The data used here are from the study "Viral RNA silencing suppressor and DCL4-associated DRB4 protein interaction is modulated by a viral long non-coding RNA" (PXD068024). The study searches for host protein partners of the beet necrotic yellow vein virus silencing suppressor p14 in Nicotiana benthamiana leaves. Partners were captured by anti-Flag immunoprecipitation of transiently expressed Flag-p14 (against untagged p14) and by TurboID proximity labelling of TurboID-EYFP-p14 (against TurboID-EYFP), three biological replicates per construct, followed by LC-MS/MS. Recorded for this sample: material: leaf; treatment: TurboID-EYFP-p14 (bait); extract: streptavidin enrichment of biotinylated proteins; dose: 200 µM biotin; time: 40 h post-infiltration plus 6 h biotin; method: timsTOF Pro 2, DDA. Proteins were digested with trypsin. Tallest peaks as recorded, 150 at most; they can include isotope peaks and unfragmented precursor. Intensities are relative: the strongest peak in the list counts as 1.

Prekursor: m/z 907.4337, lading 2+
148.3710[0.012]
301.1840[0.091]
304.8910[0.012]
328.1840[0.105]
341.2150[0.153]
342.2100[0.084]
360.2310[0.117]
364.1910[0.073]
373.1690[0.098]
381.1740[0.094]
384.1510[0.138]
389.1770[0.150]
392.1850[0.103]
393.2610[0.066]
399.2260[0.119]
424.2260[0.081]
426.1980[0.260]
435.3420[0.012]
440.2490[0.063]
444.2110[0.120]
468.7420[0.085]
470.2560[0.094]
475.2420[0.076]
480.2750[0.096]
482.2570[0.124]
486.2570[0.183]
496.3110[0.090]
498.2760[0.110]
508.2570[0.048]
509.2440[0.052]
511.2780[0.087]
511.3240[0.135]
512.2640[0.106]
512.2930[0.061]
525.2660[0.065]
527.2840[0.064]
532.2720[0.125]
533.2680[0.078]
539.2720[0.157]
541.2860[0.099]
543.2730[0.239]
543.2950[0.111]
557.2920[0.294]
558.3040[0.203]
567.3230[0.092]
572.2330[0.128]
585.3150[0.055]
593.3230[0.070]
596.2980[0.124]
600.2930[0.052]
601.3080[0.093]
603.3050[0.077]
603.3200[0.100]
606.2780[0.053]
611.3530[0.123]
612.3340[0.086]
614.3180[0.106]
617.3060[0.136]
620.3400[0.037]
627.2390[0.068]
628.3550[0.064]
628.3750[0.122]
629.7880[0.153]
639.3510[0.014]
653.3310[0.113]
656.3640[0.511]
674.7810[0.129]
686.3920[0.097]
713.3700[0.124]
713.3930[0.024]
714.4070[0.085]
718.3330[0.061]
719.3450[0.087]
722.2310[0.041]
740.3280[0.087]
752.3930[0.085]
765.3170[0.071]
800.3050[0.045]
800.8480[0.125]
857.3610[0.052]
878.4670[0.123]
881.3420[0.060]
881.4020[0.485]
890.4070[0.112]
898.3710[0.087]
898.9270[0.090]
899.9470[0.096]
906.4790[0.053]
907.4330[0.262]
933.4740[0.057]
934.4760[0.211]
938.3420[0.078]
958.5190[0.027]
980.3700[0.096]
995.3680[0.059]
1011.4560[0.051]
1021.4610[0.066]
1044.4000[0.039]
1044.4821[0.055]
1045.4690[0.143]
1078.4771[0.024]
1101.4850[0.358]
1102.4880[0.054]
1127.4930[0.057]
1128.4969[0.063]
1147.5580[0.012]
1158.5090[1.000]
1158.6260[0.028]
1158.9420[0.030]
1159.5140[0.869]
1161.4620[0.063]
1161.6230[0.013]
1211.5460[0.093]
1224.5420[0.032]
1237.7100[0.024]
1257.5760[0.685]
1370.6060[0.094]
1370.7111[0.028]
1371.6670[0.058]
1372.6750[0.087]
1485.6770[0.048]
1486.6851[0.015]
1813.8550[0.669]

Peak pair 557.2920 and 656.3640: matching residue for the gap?
It works out to 99.0720, which fits valine (V) (residue mass 99.0684).

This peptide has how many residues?
Residues: 18.

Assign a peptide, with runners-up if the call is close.
ASGIDLVGGYYDAGDNVK (near certain, 99%)

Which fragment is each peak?
360.2310 y3, 475.2420 y4, 532.2720 y5, 603.3050 y6, 718.3330 y7, 881.4020 y8, 1044.4821 y9, 1101.4850 y10, 1158.5090 y11, 1257.5760 y12, 1485.6770 y14, 444.2110 b5, 557.2920 b6, 656.3640 b7, 713.3700 b8, 933.4740 b10, 1211.5460 b12, 426.1980 b5-H2O, 539.2720 b6-H2O, 752.3930 b9-H2O, 898.9270 precursor-NH3²⁺, 907.4330 precursor²⁺, 1813.8550 precursor, 328.1840 int DLV, 373.1690 int SGID, 399.2260 int GIDL, 1102.4880 y10+i, 1159.5140 y11+i, 1486.6851 y14+i

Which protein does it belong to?
Endoglucanase (LOC104215840, A0A1U7VCG3, Nicotiana sylvestris), residues 62 to 79 (other genes whose proteins hold it: 2).

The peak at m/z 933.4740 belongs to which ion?
m/z 933.4740 is labelled b10, which refers to the first 10 residues (ASGIDLVGGY), charge 1+.

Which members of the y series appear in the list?
y3, y4, y5, y6, y7, y8, y9, y10, y11, y12 and y14.

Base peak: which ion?
The identity of the m/z 1158.5090 peak is y11: the last 11 residues (GGYYDAGDNVK), charge 1+.